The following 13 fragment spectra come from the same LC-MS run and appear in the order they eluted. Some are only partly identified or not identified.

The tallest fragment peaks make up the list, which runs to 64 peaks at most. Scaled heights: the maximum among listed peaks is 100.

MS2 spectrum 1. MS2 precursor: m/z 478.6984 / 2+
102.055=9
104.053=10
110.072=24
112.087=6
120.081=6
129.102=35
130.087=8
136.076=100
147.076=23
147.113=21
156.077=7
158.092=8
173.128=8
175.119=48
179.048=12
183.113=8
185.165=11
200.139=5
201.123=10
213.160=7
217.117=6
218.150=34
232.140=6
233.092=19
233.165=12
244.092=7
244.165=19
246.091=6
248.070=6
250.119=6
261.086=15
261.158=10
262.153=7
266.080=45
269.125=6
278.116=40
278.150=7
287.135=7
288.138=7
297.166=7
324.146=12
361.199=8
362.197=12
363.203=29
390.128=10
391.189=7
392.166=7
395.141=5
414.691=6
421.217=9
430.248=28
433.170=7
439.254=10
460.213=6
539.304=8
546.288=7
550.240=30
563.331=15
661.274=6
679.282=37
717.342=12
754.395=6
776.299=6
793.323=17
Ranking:
1. YNEASC(+57.02)GR [almost certain]
Identified fragments: 136.076 [imm Y], 175.119 [y1], 278.116 [b2], 679.282 [y6], 550.240 [y5], 793.323 [y7], 261.086 [b2-NH3], 390.128 [b3-NH3], 102.055 [imm E], 158.092 [y1-NH3], 392.166 [y3], 232.140 [y2], 112.087 [imm R-NH3], 776.299 [y7-NH3], 661.274 [y6-H2O], 250.119 [a2]

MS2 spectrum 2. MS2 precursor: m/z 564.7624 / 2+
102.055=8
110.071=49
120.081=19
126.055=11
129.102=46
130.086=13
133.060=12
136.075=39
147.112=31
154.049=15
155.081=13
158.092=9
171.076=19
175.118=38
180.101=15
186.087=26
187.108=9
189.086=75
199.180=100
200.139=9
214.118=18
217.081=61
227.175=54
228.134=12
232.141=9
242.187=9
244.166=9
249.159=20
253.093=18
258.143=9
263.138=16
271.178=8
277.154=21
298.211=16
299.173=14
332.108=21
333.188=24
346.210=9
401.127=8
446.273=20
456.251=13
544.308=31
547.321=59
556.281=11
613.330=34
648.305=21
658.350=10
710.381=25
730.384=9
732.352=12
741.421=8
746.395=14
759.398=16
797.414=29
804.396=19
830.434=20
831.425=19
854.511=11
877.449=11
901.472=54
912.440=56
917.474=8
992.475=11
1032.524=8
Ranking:
1. SEDSYTITGR [almost certain]
Identified fragments: 189.086 [a2], 217.081 [b2], 547.321 [y5], 912.440 [y8], 136.075 [imm Y], 175.118 [y1], 797.414 [y7], 710.381 [y6], 333.188 [y3], 332.108 [b3], 446.273 [y4], 158.092 [y1-NH3], 232.141 [y2], 102.055 [imm E], 401.127 [b4-H2O]

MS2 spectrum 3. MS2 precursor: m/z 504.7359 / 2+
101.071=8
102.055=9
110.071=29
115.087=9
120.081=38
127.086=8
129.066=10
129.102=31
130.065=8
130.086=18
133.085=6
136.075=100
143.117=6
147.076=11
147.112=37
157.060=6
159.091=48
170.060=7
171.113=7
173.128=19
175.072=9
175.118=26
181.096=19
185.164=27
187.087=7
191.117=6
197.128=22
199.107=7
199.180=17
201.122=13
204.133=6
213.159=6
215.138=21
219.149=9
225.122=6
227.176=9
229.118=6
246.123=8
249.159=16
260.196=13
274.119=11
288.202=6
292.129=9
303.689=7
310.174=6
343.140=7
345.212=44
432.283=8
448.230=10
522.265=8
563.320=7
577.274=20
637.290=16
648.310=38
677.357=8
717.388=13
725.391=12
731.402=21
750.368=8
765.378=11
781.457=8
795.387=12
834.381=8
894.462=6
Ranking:
1. SSWAEIC(+57.02)R [highly likely]
Identified fragments: 159.091 [imm W], 648.310 [y5], 175.118 [y1], 577.274 [y4], 147.076 [a2], 448.230 [y3], 102.055 [imm E], 175.072 [b2], 834.381 [y6], 343.140 [b3-H2O], 157.060 [b2-H2O]

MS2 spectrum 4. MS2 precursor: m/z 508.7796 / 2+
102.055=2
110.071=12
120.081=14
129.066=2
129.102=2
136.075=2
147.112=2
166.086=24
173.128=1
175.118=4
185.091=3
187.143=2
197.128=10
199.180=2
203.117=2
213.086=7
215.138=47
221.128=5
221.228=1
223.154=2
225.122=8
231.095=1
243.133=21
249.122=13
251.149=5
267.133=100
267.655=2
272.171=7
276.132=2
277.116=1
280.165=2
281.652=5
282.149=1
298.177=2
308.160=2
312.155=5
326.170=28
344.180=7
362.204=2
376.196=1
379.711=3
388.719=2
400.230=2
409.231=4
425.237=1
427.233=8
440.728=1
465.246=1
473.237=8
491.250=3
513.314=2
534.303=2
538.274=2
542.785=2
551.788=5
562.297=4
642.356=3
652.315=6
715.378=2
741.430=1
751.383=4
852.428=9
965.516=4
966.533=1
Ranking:
1. GAFVEIAPGR [more likely than not]
Identified fragments: 120.081 [imm F], 175.118 [y1], 642.356 [y6], 276.132 [b3], 102.055 [imm E], 513.314 [y5], 400.230 [y4], 129.066 [b2], 741.430 [y7]

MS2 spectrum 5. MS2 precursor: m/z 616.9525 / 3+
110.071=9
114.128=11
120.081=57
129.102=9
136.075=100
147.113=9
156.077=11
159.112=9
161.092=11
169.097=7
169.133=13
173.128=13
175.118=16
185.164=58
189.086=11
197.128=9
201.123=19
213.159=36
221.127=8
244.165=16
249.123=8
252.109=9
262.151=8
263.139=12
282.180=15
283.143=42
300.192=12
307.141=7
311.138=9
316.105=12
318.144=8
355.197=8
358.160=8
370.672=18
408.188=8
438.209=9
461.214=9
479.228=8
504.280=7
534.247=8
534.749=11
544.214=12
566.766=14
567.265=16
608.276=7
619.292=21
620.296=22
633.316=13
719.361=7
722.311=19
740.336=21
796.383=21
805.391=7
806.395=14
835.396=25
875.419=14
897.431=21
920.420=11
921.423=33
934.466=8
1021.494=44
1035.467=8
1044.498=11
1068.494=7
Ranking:
1. NHPGQIGNGYAPVLDC(+57.02)H [more likely than not]
Identified fragments: 136.075 [imm Y], 740.336 [y6], 370.672 [y6²⁺], 875.419 [b9], 544.214 [y4], 316.105 [y2], 156.077 [y1], 252.109 [b2], 438.209 [b9²⁺], 110.071 [imm H], 534.247 [b5]

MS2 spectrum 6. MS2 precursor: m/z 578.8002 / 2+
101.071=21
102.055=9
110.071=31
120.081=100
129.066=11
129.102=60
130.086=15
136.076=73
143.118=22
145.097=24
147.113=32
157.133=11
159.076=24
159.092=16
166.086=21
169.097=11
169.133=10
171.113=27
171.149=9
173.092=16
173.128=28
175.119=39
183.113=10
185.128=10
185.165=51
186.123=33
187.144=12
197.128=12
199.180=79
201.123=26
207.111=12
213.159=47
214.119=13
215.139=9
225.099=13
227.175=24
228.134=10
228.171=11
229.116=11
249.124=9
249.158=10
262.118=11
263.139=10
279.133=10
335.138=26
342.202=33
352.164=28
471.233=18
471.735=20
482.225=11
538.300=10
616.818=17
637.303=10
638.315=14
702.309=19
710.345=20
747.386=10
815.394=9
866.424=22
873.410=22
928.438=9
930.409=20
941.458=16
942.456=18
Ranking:
1. LIDLGYTM(+15.99)SK [more likely than not]
Identified fragments: 199.180 [a2], 136.076 [imm Y], 129.102 [y1-H2O], 342.202 [b3], 147.113 [y1], 227.175 [b2], 866.424 [y8-CH4SO], 930.409 [y8], 702.309 [y6], 130.086 [y1-NH3], 638.315 [y6-CH4SO], 482.225 [y4], 815.394 [y7]

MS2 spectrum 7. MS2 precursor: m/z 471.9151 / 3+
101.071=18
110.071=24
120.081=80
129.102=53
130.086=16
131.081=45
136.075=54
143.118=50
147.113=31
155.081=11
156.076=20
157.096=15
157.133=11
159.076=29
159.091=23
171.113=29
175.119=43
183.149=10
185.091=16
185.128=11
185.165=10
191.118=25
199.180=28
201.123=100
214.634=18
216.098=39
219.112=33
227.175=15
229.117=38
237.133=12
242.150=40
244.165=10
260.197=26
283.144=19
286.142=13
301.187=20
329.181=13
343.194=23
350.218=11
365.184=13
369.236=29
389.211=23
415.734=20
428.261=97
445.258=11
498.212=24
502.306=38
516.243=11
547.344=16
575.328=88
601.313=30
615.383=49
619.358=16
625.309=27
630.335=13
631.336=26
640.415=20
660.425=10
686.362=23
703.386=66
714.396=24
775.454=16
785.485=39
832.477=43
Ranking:
1. TPHVAIIPSPGMGH [less likely]
Identified fragments: 601.313 [b12²⁺], 171.113 [a2], 498.212 [y5], 110.071 [imm H], 156.076 [y1], 619.358 [b6]

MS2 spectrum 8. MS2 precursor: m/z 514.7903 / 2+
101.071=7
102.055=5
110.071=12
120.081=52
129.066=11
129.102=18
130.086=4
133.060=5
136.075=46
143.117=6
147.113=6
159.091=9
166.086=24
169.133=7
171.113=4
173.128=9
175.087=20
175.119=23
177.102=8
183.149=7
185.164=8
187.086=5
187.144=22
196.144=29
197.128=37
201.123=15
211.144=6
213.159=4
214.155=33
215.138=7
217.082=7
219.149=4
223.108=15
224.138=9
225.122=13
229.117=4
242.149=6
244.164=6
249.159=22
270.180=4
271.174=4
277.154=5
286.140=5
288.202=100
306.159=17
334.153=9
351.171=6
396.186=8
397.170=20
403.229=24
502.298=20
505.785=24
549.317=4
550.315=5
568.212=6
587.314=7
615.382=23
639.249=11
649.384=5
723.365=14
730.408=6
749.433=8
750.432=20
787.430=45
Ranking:
1. QIGDLVDLR [almost certain]
Identified fragments: 288.202 [y2], 787.430 [y7], 214.155 [a2], 403.229 [y3], 505.785 [parent-H2O²⁺], 615.382 [y5], 175.119 [y1], 502.298 [y4], 397.170 [b4-NH3], 201.123 [internal DL-CO], 723.365 [b7-H2O], 225.122 [b2-NH3], 224.138 [b2-H2O], 396.186 [b4-H2O], 185.164 [internal LV-CO], 101.071 [a1], 143.117 [internal IG-CO], 242.149 [b2], 730.408 [y6], 286.140 [internal IGD], 213.159 [internal LV], 271.174 [a3], 229.117 [internal DL], 171.113 [internal IG]

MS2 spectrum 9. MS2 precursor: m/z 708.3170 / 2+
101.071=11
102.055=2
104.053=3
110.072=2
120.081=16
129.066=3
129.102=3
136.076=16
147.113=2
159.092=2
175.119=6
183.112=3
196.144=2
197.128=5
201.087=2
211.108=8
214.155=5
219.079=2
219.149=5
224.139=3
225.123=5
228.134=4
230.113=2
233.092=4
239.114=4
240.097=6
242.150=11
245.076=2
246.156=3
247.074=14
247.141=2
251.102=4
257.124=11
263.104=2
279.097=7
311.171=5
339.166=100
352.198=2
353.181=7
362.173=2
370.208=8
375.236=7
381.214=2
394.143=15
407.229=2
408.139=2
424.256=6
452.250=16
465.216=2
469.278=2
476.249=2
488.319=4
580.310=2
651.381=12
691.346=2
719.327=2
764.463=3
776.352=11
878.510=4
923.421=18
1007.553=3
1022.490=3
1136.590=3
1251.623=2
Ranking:
1. MDFVFGNETEAR [almost certain]
Identified fragments: 923.421 [y8], 120.081 [imm F], 394.143 [b3], 247.074 [b2], 776.352 [y7], 175.119 [y1], 1022.490 [y9], 246.156 [y2], 104.053 [imm M], 102.055 [imm E], 476.249 [y4], 219.079 [a2], 719.327 [y6], 362.173 [internal DFV]

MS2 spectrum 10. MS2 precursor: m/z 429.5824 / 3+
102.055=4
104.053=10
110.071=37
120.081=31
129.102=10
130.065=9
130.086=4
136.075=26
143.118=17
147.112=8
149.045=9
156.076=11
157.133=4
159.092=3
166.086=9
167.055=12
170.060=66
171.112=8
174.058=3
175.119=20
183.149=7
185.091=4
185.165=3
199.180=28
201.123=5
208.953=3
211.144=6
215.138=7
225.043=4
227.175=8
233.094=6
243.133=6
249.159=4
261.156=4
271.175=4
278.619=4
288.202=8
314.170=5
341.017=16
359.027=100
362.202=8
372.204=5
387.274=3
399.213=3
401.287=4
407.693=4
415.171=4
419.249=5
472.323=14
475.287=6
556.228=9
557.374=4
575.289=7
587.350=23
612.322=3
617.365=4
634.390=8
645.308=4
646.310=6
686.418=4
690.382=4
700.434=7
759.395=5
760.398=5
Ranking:
1. AVIEALGSALTNK [highly likely]
Identified fragments: 143.118 [a2], 129.102 [y1-H2O], 147.112 [y1], 171.112 [b2], 362.202 [y3], 475.287 [y4], 690.382 [y7], 102.055 [imm E], 261.156 [y2], 130.086 [y1-NH3]

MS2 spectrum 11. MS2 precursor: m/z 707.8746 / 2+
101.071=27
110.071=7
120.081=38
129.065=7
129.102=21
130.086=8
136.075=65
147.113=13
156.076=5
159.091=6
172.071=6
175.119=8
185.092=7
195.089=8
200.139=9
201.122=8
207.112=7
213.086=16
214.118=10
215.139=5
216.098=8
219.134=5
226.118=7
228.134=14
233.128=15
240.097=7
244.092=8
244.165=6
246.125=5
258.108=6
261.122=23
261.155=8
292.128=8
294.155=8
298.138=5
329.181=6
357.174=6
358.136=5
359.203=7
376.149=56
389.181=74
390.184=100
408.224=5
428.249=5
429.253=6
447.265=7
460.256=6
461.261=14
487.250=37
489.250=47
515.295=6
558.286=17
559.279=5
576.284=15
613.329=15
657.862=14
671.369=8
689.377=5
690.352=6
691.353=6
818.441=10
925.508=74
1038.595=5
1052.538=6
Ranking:
1. DPYLPAELGVPSR at M+1 [almost certain]
Identified fragments: 925.508 [y9], 136.075 [imm Y], 376.149 [b3], 213.086 [b2], 175.119 [y1], 185.092 [a2], 359.203 [y3], 515.295 [y5], 358.136 [b3-H2O], 298.138 [internal PAE], 1038.595 [y10]

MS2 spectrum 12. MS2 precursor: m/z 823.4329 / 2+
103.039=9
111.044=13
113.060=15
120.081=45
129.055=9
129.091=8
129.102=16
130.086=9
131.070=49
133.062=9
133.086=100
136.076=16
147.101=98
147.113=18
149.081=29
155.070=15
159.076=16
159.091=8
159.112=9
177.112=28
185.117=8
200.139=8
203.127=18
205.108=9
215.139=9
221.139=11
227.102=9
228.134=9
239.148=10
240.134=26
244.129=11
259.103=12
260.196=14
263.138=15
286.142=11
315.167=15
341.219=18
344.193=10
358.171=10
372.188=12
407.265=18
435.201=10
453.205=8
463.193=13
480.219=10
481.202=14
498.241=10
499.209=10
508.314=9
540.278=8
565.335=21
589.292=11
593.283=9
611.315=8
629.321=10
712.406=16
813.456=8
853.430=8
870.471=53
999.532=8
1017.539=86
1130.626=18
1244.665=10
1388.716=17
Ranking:
1. ASVGSNIFGTFGTFLK [almost certain]
Identified fragments: 1017.539 [y9], 870.471 [y8], 120.081 [imm F], 240.134 [b3-H2O], 565.335 [y5], 147.113 [y1], 1130.626 [y10], 407.265 [y3], 1388.716 [y13], 159.076 [b2], 712.406 [y6], 129.102 [y1-H2O], 315.167 [b4], 260.196 [y2], 259.103 [internal GSN], 372.188 [internal GSNI], 244.129 [internal SVG], 499.209 [b6-NH3], 358.171 [internal VGSN], 1244.665 [y11], 629.321 [b7], 508.314 [y4], 130.086 [y1-NH3], 611.315 [b7-H2O], 999.532 [y9-H2O], 813.456 [y7]

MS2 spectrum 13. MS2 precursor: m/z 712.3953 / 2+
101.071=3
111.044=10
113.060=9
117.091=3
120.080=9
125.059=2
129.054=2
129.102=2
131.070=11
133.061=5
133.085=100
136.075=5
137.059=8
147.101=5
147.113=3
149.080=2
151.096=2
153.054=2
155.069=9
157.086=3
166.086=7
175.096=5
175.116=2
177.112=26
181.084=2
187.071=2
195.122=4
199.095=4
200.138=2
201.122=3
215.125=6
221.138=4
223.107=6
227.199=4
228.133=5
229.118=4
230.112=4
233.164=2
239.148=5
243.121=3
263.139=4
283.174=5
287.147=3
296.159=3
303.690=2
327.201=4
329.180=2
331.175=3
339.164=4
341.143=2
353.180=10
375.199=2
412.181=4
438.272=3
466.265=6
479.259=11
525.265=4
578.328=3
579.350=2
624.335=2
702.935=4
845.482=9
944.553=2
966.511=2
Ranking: not identified

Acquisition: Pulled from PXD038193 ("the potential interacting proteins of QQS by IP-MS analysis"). Taxonomy: Arabidopsis thaliana. The sample: material: anthers; time: flower stage 12-15; genotype: wild type; extract: anti-FLAG immunoprecipitation. The proteins had been digested by trypsin. For these measurements the instrument was LTQ and fragmentation was done by HCD.